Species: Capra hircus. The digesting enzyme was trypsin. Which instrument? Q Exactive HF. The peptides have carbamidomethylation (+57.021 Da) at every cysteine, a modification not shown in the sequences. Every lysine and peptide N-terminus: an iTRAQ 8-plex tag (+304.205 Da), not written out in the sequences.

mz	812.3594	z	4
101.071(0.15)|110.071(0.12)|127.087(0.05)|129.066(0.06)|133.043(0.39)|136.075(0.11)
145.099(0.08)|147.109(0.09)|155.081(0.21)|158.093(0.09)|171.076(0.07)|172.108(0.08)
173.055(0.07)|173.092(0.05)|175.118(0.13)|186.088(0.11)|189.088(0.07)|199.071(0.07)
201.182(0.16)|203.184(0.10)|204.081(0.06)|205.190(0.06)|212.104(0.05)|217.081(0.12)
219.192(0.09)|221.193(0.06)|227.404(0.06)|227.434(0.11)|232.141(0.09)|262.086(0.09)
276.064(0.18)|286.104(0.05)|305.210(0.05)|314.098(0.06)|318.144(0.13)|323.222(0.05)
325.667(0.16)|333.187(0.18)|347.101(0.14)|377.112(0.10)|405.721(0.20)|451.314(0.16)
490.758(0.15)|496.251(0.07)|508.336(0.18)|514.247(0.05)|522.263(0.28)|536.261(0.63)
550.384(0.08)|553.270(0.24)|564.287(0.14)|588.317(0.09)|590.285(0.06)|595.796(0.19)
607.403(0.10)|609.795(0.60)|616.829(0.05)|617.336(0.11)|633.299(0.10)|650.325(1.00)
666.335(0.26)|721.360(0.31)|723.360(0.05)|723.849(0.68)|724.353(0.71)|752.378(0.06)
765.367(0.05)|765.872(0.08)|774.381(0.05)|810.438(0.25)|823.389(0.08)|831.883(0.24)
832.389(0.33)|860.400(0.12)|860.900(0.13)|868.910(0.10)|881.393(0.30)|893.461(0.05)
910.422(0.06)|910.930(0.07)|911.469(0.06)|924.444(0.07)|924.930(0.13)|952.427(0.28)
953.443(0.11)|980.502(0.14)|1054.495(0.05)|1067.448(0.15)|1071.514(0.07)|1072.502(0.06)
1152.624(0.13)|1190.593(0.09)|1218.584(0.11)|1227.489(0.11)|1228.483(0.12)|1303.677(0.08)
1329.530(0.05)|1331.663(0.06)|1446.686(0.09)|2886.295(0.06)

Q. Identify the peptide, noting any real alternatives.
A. RFSDTCFLDTDGQATCDACAPGYTGR
Confidence: firm, 99%

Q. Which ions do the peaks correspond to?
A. imm. Q = 101.071, int(PG-CO) = 127.087, imm. C(cam) = 133.043, imm. Y = 136.075, int(PG) = 155.081, y1-NH3 = 158.093, int(DG) = 173.055, int(AT) = 173.092, y1 = 175.118, int(GQ) = 186.088, int(DT-CO) = 189.088, int(DT-H2O) = 199.071, int(DT) = 217.081, y2 = 232.141, int(TC) = 262.086, int(CD) = 276.064, tag ion = 305.210, int(PGY) = 318.144, y6 2+ = 325.667, y3 = 333.187, int(CDA) = 347.101, int(DTC) = 377.112, b4 2+ = 405.721, y4 = 496.251, b6 2+ = 536.261, y5 = 553.270, b7 2+ = 609.795, y6-NH3 = 633.299, y6 = 650.325, b8 2+ = 666.335, y7 = 721.360, b9 2+ = 723.849, b9 2+ iso1 = 724.353, b10-H2O 2+ = 765.367, b10-NH3 2+ = 765.872, b10 2+ = 774.381, b4 = 810.438, b11-NH3 2+ = 823.389, b11 2+ = 831.883, b11 2+ iso1 = 832.389, b12 2+ = 860.400, b12 2+ iso1 = 860.900, y8 = 881.393, b5-H2O = 893.461, b13 2+ = 924.444, y9 = 952.427, b6-NH3 = 1054.495, y10 = 1067.448, b6 = 1071.514, a7 = 1190.593, b7 = 1218.584, y11 = 1227.489, y11 iso1 = 1228.483, a8 = 1303.677, b8 = 1331.663, b9 = 1446.686

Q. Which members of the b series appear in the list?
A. b4, b6, b7, b8, b9, b10, b11, b12 and b13.

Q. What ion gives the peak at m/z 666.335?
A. The peak at m/z 666.335 is assigned to b8 2+, which represents the first 8 residues (RFSDTCFL), charge 2+.

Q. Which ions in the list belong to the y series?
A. y1, y2, y3, y4, y5, y6, y7, y8, y9, y10 and y11.